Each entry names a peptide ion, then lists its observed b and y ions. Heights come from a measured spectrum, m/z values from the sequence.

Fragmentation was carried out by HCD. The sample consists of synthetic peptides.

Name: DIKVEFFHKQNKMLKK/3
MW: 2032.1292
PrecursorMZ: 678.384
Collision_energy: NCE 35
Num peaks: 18
147.113 100 y1
229.118 31 b2
275.208 38 y2
357.213 11 b3
388.292 14 y3
456.282 13 b4
509.316 8 y8²⁺
519.332 9 y4
577.845 18 y9²⁺
585.324 6 b5
651.379 15 y10²⁺
724.913 13 y11²⁺
789.435 33 y12²⁺
838.969 61 y13²⁺
879.972 7 b14²⁺
889.529 9 y7
903.016 19 y14²⁺
1154.683 6 y9

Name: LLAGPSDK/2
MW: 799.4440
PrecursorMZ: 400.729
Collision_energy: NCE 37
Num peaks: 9
147.113 19 y1
223.616 3 y4²⁺
227.175 34 b2
262.140 58 y2
349.172 30 y3
446.225 81 y4
503.246 82 y5
574.283 100 y6
687.367 16 y7

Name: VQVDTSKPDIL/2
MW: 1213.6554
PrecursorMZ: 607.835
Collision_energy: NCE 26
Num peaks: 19
132.102 8 y1
228.134 97 b2
245.186 3 y2
327.203 12 b3
442.230 3 b4
457.266 9 y4
485.746 2 b9²⁺
542.288 6 b10²⁺
543.277 2 b5
558.301 8 y10²⁺
585.361 4 y5
630.309 2 b6
672.393 8 y6
758.404 3 b7
773.440 14 y7
888.467 45 y8
970.484 8 b9
987.536 100 y9
1083.568 4 b10